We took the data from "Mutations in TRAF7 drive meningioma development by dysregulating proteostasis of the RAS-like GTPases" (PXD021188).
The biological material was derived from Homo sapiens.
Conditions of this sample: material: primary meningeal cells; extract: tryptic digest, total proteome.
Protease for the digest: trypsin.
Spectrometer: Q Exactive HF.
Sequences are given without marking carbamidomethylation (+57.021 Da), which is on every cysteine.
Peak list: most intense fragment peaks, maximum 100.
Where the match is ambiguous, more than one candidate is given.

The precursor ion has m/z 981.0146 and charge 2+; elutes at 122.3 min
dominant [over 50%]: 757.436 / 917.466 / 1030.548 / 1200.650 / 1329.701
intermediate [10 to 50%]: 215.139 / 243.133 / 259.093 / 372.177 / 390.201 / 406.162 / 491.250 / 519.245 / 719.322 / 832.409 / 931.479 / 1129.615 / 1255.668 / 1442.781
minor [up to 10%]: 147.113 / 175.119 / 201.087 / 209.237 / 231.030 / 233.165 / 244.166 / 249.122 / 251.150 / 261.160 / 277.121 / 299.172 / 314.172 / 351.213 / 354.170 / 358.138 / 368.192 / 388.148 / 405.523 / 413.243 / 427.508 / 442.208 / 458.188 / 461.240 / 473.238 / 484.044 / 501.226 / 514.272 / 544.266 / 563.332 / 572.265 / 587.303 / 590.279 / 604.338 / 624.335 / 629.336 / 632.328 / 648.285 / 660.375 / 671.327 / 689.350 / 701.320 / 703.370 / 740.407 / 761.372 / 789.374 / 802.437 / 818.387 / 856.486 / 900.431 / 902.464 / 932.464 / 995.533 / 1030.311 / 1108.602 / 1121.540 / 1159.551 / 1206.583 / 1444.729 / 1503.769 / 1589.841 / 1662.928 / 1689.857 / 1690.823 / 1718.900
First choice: IEEFLEAVLCPPRYPK 0.99
Mods: only the fixed ones; Chemical formula: C91H141N21O25S; Calculated mass: 1960.0128 Da; Error: +0.9 ppm; From protein: Chloride intracellular channel protein 1 (CLIC1, O00299); Precursor neutral mass: 1960.015 Da; Residues the ladder does not order: I1-E2, R13-Y14
Annotation: 757.436 is y6; 1030.548 is y8; 917.466 is y7; 1200.650 is y10; 1329.701 is y11; 243.133 is b2; 1129.615 is y9; 372.177 is b3; 1442.781 is y12; 519.245 is b4; 215.139 is a2; 406.162 is internal EEF; 832.409 is b7; 931.479 is b8; 390.201 is y3-NH3; 491.250 is a4; 259.093 is internal EE; 244.166 is y2; 660.375 is y5; 261.160 is internal FL; 1589.841 is y13; 314.172 is internal LEA; 761.372 is b6; 740.407 is y6-NH3; 233.165 is internal FL-CO; 388.148 is internal EEF-H2O; 461.240 is internal FLEA; 277.121 is internal EF; 1718.900 is y14; 351.213 is internal PPR; 201.087 is internal EA; 563.332 is y4; 632.328 is b5; 900.431 is y7-NH3; 147.113 is y1; 249.122 is internal EF-CO; 604.338 is a5; 354.170 is b3-H2O